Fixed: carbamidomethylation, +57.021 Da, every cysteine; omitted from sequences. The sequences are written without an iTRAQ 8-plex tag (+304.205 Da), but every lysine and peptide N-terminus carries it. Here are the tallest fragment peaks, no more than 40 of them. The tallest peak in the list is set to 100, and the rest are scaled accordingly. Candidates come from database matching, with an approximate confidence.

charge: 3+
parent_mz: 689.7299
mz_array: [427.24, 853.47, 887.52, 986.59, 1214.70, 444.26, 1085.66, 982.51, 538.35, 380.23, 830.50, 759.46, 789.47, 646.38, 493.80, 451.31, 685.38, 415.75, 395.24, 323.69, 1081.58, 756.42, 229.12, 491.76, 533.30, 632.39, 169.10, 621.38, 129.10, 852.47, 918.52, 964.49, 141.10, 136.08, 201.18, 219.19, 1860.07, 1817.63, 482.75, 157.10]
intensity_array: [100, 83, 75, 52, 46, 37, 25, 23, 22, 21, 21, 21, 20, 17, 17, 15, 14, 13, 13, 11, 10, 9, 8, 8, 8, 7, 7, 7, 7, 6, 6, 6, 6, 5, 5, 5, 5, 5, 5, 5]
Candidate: NNLLAGVVEPAM[Oxidation]SK
ID confidence: very strong, 99%
Neutral mass: 2066.168 Da
Residues whose order the peaks leave open: N1-N2
Fragment annotation: 427.24 (y5++), 853.47 (y5+), 887.52 (b6+), 986.59 (b7+), 1214.70 (b9+), 1085.66 (b8+), 982.51 (y6+), 538.35 (y2+), 830.50 (b5+), 759.46 (b4+), 789.47 (y5-CH4SO+), 646.38 (b3+), 451.31 (y1+), 685.38 (y3+), 395.24 (y5-CH4SO++), 1081.58 (y7+), 756.42 (y4+), 229.12 (int(VE)), 491.76 (y6++), 533.30 (b2+), 169.10 (int(PA)), 621.38 (y3-CH4SO+), 129.10 (int(GV-CO)), 918.52 (y6-CH4SO+), 964.49 (y6-H2O+), 141.10 (int(PA-CO)), 482.75 (y6-H2O++), 157.10 (int(GV))

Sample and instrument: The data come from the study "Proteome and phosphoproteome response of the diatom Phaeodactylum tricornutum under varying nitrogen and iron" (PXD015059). Sample from Phaeodactylum tricornutum. Recorded for this sample: material: cells; fraction: fraction 4. Instrument of acquisition: LTQ Orbitrap Velos.